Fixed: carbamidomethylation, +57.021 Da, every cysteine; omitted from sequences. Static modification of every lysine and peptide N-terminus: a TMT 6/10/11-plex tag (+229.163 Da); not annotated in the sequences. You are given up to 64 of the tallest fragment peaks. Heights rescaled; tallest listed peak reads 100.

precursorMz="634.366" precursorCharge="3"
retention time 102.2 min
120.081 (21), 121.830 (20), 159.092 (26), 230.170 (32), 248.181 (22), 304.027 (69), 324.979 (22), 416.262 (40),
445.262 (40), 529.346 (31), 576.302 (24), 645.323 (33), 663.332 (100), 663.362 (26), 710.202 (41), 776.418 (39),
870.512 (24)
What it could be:
1. NTMSLLAANNLLAGLR [90%]
Elemental formula: C79[13C]4H146N23[15N]O24S
From protein: Glyoxylate reductase/hydroxypyruvate reductase (Grhpr, Q91Z53)
Protein positions: 303-318
Species: Mus musculus
Neutral mass: 1900.076 Da
Peak assignments: {"230.170": "intact tag", "416.262": "y4+", "445.262": "b2+", "529.346": "y5+", "576.302": "b3+", "645.323": "b4-H2O+", "663.332": "b4+", "776.418": "b5+", "870.512": "y8+"}

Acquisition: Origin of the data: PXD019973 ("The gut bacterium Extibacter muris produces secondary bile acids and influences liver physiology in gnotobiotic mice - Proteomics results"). The biological source of the sample is Mus musculus. The peptides come from proteins digested with trypsin. Analysis was carried out on Q Exactive HF.